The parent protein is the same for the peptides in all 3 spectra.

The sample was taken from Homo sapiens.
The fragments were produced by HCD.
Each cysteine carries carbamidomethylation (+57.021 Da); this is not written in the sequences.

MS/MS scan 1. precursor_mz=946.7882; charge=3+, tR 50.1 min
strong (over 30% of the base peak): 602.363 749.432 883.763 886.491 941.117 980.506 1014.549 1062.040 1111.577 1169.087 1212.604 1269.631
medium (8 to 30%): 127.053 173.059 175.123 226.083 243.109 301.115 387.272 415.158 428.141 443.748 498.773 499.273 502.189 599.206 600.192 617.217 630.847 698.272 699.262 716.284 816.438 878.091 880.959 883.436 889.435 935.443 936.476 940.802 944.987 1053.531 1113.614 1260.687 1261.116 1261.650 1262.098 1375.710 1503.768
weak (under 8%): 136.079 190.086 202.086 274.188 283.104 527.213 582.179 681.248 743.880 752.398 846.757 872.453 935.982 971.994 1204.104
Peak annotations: y2 274.188 | y3 387.272 | y5 602.363 | y6 749.432 | y7 886.491 | y7^2+ 443.748 | y8 1014.549 | y9 1113.614 | y10 1260.687 | y10^2+ 630.847 | y11 1375.710 | y12 1503.768 | y13^2+ 816.438 | y14^2+ 880.959 | y15^2+ 944.987 | y16^2+ 980.506 | y17^2+ 1062.040 | y18^2+ 1111.577 | y19^2+ 1169.087 | y20^2+ 1212.604 | y21^2+ 1269.631 | y21^3+ 846.757 | y22^3+ 889.435 | b3 301.115 | b4 415.158 | b5 502.189 | b6 617.217 | b7 716.284 | y8-H2O^2+ 498.773 | y12-NH3^2+ 743.880 | y14-NH3^2+ 872.453 | y15-H2O^2+ 935.982 | y15-NH3^2+ 936.476 | y16-NH3^2+ 971.994 | y17-NH3^2+ 1053.531 | y21-NH3^2+ 1261.116 | b3-H2O 283.104 | b6-H2O 599.206 | b6-NH3 600.192 | b7-H2O 698.272 | b7-NH3 699.262 | p-NH3^3+ 941.117 | internal QN 243.109 | y8-H2O^2+ isotope 499.273
First choice: GDQNSDVYAQEKQDFVQHFSQIVR
Assignment confidence: secure

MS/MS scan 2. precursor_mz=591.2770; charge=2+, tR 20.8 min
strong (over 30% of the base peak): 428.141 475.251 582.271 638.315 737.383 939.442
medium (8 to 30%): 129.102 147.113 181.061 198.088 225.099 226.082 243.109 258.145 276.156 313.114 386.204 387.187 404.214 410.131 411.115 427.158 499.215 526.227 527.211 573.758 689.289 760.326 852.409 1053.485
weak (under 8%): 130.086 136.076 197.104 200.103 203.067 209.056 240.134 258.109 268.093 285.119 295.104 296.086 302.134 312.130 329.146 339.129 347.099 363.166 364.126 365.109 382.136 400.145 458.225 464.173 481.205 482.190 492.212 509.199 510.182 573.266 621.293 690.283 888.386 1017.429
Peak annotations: y1 147.113 | y2 276.156 | y3 404.214 | y4 475.251 | y5 638.315 | y6 737.383 | y7 852.409 | y8 939.442 | y9 1053.485 | b2 243.109 | y1-H2O 129.102 | y1-NH3 130.086 | y2-H2O 258.145 | y3-H2O 386.204 | y3-NH3 387.187 | y4-NH3 458.225 | y5-NH3 621.293 | b2-H2O 225.099 | b2-NH3 226.082 | b3-H2O 312.130 | b3-NH3 313.114 | b4-H2O 427.158 | b4-NH3 428.141 | b5-H2O 526.227 | b5-NH3 527.211 | b6-H2O 689.289 | b7-H2O 760.326 | b8-H2O 888.386 | b9-H2O 1017.429 | p-H2O^2+ 582.271 | internal AQ 200.103 | internal SD 203.067 | internal QE 258.109 | internal SDV 302.134 | internal AQE 329.146 | internal YAQ 363.166 | internal YAQE 492.212 | imm(Y) 136.076
First choice: QNSDVYAQEK
Assignment confidence: secure

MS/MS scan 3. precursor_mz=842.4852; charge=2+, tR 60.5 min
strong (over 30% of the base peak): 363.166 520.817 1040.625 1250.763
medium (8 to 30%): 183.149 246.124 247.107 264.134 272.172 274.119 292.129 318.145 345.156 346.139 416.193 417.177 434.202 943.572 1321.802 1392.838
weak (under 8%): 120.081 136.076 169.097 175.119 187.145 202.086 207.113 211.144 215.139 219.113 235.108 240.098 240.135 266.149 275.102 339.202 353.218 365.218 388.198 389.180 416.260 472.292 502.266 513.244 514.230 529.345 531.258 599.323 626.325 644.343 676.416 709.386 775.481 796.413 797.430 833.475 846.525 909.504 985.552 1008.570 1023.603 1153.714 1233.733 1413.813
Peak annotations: y1 175.119 | y4 416.260 | y5 529.345 | y6 676.416 | y7 775.481 | y8 846.525 | y9 943.572 | y9^2+ 472.292 | y10 1040.625 | y10^2+ 520.817 | y11 1153.714 | y12 1250.763 | y13 1321.802 | y14 1392.838 | b2 292.129 | b3 363.166 | b4 434.202 | b5 531.258 | b6 644.343 | y10-NH3 1023.603 | y12-NH3 1233.733 | b2-H2O 274.119 | b2-NH3 275.102 | b3-H2O 345.156 | b3-NH3 346.139 | b4-H2O 416.193 | b4-NH3 417.177 | b5-H2O 513.244 | b5-NH3 514.230 | b6-H2O 626.325 | a2 264.134 | p-H2O^2+ 833.475 | internal AP 169.097 | internal PL-CO 183.149 | internal YA-CO 207.113 | internal PL 211.144 | internal YA 235.108 | internal AAP 240.135 | internal PPA 266.149 | internal AAPL 353.218 | internal PPAV 365.218 | imm(F) 120.081 | imm(Y) 136.076
First choice: QYAAPLPPAVFLGLAR
Assignment confidence: secure

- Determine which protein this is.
  Farnesyl pyrophosphate synthase (FDPS, P14324).

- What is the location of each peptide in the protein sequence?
  GDQNSDVYAQEKQDFVQHFSQIVR (69-92), QNSDVYAQEK (71-80), QYAAPLPPAVFLGLAR (397-412).

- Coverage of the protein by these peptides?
  10% of the protein: 40 of 419 residues.